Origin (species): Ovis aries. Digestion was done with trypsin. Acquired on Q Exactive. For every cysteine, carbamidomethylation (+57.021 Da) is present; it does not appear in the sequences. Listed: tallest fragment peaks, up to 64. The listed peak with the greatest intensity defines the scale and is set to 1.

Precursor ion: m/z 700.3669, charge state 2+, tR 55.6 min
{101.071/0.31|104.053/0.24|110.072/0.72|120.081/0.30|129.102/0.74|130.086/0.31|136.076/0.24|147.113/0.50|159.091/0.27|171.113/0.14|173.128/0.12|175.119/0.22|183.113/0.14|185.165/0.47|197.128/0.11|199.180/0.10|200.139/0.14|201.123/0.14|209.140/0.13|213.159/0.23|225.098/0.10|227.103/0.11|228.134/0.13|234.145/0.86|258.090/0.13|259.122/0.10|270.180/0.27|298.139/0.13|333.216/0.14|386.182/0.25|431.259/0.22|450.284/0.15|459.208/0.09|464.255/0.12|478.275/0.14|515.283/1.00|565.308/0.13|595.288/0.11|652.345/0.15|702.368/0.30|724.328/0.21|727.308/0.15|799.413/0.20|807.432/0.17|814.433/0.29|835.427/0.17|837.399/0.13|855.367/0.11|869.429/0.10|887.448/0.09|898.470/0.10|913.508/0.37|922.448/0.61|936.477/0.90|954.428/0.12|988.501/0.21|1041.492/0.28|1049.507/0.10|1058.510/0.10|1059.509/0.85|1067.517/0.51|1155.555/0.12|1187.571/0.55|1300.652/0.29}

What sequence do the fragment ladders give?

The precursor at m/z 700.3669 with charge 2+ has a neutral mass of 1398.719 Da.

The y ladder begins at 19.018 (water plus a proton) and is read from the C-terminus:
y1 147.113: +128.095 = K
y2 234.145: +87.032 = S
y3 333.216: +99.071 = V
y4 464.255: +131.039 = M
y 835.427: +371.172 = a stretch of undetermined residues
y 922.448: +87.021 = S
y 1059.509: +137.061 = H
y 1187.571: +128.062 = a gap (could be Q, or A + G, in either order)
y 1300.652: +113.081 = L/I
Intact peptide (MH+) less the final y ion: 99.07 = V

b ions read from the N-terminal end; the starting point is a proton (1.007):
b2 213.159: +212.152 = a gap (could be L/I + V, in either order)
b3 270.180: +57.021 = G
b5 478.275: +208.095 = a gap (could be A + H, in either order)
b6 565.308: +87.033 = S
b8 807.432: +242.124 = a gap (could be E + L/I, or K + N, in either order)
b9 936.477: +129.045 = E
b10 1067.517: +131.040 = M
The gap from the last b ion to the whole peptide (MH+, less water) is 314.20, which corresponds to a stretch of undetermined residues

From b 270.180, y 1059.509 and the neutral mass: 71.04 = A

So far the sequence reads VLGAHS{242.124}EMVSK, with masses in place of the unread parts. L stands for leucine or isoleucine, which have the same mass.

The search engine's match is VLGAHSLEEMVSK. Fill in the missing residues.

242.124 Da is LE, whose residues add up to 242.127.
Its calculated mass is 1398.718 Da, and the precursor gives 1398.719.

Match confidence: 99%
Fragment annotation: 104.05 imm. M; 110.07 imm. H; 129.10 y(1)-H2O; 130.09 y(1)-NH3; 147.11 y(1); 171.11 int(LG); 173.13 int(SL-CO); 183.11 int(SL-H2O); 185.17 a(2); 201.12 int(SL); 213.16 b(2); 225.10 int(HS); 234.15 y(2); 270.18 b(3); 333.22 y(3); 450.28 a(5); 459.21 int(SLEE); 464.26 y(4); 478.28 b(5); 565.31 b(6); 807.43 b(8); 835.43 y(7); 922.45 y(8); 936.48 b(9); 1041.49 y(9)-H2O; 1049.51 b(10)-H2O; 1059.51 y(9); 1067.52 b(10); 1187.57 y(11); 1300.65 y(12)